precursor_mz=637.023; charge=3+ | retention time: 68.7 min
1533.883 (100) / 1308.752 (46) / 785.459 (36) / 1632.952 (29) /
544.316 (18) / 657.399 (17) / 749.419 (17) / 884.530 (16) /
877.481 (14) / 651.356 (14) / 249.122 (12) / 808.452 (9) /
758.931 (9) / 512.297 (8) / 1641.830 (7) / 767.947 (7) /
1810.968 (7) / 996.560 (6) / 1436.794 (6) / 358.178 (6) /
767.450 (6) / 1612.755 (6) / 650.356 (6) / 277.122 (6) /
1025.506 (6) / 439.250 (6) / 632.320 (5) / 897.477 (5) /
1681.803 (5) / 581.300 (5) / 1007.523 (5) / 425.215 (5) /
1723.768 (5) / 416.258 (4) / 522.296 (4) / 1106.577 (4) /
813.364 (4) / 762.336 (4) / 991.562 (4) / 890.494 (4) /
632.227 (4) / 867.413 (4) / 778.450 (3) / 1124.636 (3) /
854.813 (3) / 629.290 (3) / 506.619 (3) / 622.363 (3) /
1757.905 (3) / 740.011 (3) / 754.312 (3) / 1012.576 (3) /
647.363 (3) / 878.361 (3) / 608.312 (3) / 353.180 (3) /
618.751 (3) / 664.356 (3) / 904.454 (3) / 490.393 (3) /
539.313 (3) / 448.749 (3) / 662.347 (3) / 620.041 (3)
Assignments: 416.26 [y3] | 544.32 [y4] | 657.40 [y5] | 785.46 [y6] | 884.53 [y7] | 1012.58 [y8] | 1308.75 [y11] | 1533.88 [y13] | 767.45 [y13^2] | 1632.95 [y14] | 277.12 [b2] | 897.48 [b8] | 758.93 [y13-NH3^2] | 808.45 [y14-NH3^2] | 358.18 [b3-H2O] | 1007.52 [b9-H2O] | 249.12 [a2] | 425.22 [internal PQAQ] | 650.36 [internal PKPQAQ] | 767.95 [y13^2 M+1]
Top candidate: EFVPKPQAQVQLQQLR
Confidence: high, 99%
Modifications: none | Formula: C86H141N25O24 | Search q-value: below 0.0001 | Precursor neutral mass: 1908.047 Da | Order not fixed by the main ion series: E1-F2, P4-K5, P6-A8, Q14-R16

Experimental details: The sample originates from Homo sapiens. Recorded for this sample: material: esophageal biopsy. The peptides result from digestion with trypsin. Instrument of acquisition: timsTOF Pro 2.